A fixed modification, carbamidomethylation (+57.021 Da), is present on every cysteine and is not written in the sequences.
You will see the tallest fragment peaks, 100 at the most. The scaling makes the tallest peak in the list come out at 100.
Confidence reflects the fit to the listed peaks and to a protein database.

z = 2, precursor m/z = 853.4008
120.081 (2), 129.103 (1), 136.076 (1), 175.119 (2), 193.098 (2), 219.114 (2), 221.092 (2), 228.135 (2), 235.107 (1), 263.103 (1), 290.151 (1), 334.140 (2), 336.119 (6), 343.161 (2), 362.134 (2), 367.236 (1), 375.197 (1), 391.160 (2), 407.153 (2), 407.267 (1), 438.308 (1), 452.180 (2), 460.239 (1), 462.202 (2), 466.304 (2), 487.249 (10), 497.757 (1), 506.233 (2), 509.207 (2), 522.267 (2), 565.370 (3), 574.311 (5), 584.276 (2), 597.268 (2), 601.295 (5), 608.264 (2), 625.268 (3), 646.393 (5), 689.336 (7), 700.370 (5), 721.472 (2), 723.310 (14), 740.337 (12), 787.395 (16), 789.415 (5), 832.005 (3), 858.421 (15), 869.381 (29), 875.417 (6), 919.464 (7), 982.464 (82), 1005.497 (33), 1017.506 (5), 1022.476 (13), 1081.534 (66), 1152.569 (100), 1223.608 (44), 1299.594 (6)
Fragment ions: 120.081: imm(F) | 136.076: imm(Y) | 175.119: y1 | 193.098: a2 | 219.114: internal-FA | 221.092: b2 | 235.107: internal-DF-CO | 263.103: internal-DF | 290.151: internal-FAA | 334.140: internal-DFA | 336.119: b3 | 375.197: y3 | 522.267: y4 | 597.268: a6 | 625.268: b6 | 723.310: y5-NH3 | 740.337: y5 | 869.381: y6 | 982.464: y7 | 1081.534: y8 | 1152.569: y9 | 1223.608: y10
Peptide call: GYDFAAVLEW[Dioxidation]FAER
Confidence in the match: 90%
Molecular formula: C80H108N18O24 | Precursor mass error: +5.1 ppm | Intensity explained: 68% | Cleavages seen: 11 of 13 | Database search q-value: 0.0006 | Order not shown by the fragments: G1-Y2, A12-E13

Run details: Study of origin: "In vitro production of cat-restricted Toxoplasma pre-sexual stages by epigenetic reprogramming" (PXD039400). Species listed for the study: Homo sapiens and Toxoplasma gondii RH. Sample conditions: strain: RH AP2XII-1 mAID / AP2XI-2 mAID; material: infected human foreskin fibroblast cells; genotype: AP2XII-1 and AP2XI-2 conditional double knockdown (auxin-inducible degron); treatment: indole-3-acetic acid (AP2 depletion); time: 48 h; medium: DMEM with 10% fetal bovine serum. Enzymatic digestion was performed using trypsin. Instrument = Q Exactive HF.